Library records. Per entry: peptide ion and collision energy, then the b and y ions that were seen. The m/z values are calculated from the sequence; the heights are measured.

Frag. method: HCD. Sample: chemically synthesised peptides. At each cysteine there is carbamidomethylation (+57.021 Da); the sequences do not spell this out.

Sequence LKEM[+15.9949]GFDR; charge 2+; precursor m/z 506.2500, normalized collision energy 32
175.119 24 y1
242.186 25 b2
290.146 3 y2
371.229 14 b3
437.214 4 y3
449.708 100 y7^2
494.236 26 y4
518.264 1 b4
641.271 26 y5
770.314 95 y6
837.381 3 b7
898.409 6 y7

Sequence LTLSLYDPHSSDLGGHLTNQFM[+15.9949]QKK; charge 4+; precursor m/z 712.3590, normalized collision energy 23
215.139 44 b2
415.255 8 b4
528.339 3 b5
648.651 5 y17^3
681.002 100 y18^3
719.344 5 y19^3
759.398 8 y13^2
773.699 38 y20^3
806.429 10 b7
811.394 28 y21^3
840.404 77 y22^3
860.428 3 y15^2
878.099 95 y23^3
903.955 10 b17^2
911.782 21 y24^3
1021.000 18 y18^2
1040.519 3 y8
1078.513 5 y19^2
1160.045 3 y20^2

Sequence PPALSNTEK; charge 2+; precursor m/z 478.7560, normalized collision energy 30
147.113 18 y1
195.113 4 b2
266.150 5 b3
276.155 4 y2
377.203 3 y3
379.234 5 b4
430.230 100 y8^2
466.266 2 b5
491.246 3 y4
578.278 13 y5
580.309 5 b6
681.357 7 b7
691.362 22 y6
762.399 32 y7
810.399 10 b8
859.452 70 y8

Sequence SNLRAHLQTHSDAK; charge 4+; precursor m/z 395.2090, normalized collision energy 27
147.113 26 y1
202.082 19 b2
210.608 3 y4^2
218.150 100 y2
236.137 2 b4^2
279.138 3 y5^2
315.166 2 b3
329.661 3 y6^2
333.177 7 y3
340.185 18 b6^2
346.177 3 y9^3
386.876 7 b10^3
393.691 5 y7^2
396.727 5 b7^2
415.886 8 b11^3
420.209 32 y4
421.890 8 y11^3
450.233 16 y8^2
454.229 84 b12^3
459.585 45 y12^3
460.757 10 b8^2
471.267 6 b4
477.908 15 b13^3
497.599 33 y13^3
511.281 6 b9^2
518.762 6 y9^2
542.305 7 b5
554.281 2 y10^2
557.268 9 y5
579.810 7 b10^2
623.326 1 b11^2
632.331 1 y11^2
658.315 24 y6
679.363 20 b6
680.839 7 b12^2
786.374 6 y7
792.448 5 b7
899.458 3 y8
920.506 1 b8
1021.554 2 b9

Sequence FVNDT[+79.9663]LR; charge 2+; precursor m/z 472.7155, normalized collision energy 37
175.119 89 y1
247.144 24 b2
288.203 100 y2
698.287 38 y5
797.355 9 y6

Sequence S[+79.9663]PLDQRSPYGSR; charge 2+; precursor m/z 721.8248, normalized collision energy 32
175.119 4 y1
319.172 2 y3
475.744 74 y8^2
533.257 9 y9^2
579.289 6 y5
589.799 11 y10^2
638.326 100 y11^2
666.321 7 y6
1065.507 1 y9

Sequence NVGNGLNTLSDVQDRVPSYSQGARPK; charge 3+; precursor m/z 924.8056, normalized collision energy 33
136.074 10 imm. Y
214.119 64 b2
244.166 10 y2
271.140 16 b3
442.204 9 b5
545.786 9 y10^2
673.370 55 y12^2
730.884 17 y13^2
743.416 9 y7
794.913 13 y14^2
844.447 71 y15^2
901.961 23 y16^2
945.477 86 y17^2
1002.019 55 y18^2
1052.543 62 y19^2
1090.564 56 y10
1109.564 100 y20^2
1194.617 53 y22^2
1251.638 16 y23^2
1280.149 92 y24^2

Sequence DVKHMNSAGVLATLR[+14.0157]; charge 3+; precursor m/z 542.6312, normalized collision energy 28
189.135 7 y1
215.103 8 b2
294.197 8 y5^2
302.219 5 y2
363.174 4 b6^2
403.266 28 y3
406.690 4 b7^2
442.208 6 b8^2
470.719 20 b9^2
474.303 90 y4
480.257 2 b4
520.253 21 b10^2
576.795 5 b11^2
587.388 100 y5
611.297 3 b5
612.314 1 b12^2
642.348 4 y12^2
686.456 12 y6
706.396 8 y13^2
725.340 3 b6
743.477 55 y7
812.372 4 b7
814.515 9 y8
883.409 5 b8
901.547 5 y9
940.431 22 b9
1039.499 19 b10
1152.583 1 b11

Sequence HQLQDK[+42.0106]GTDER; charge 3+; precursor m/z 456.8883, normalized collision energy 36
175.119 26 y1
260.622 1 y4^2
266.125 56 b2
304.162 100 y2
379.209 21 b3
419.188 15 y3
507.267 11 b4
520.236 11 y4
577.258 62 y5
622.294 19 b5
747.363 6 y6
862.390 5 y7

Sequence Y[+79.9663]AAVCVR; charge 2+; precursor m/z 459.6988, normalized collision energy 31
175.119 16 y1
267.147 3 y4^2
274.187 9 y2
315.074 51 b2
386.111 17 b3
434.218 70 y3
533.286 60 y4
604.324 100 y5
675.361 28 y6

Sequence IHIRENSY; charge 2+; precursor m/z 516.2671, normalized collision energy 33
182.081 11 y1
251.150 39 b2
269.113 6 y2
364.234 4 b3
382.214 7 b6^2
425.730 6 b7^2
459.725 100 y7^2
520.335 1 b4
649.378 2 b5
668.300 20 y5
763.421 7 b6
781.384 77 y6
850.453 3 b7
918.443 14 y7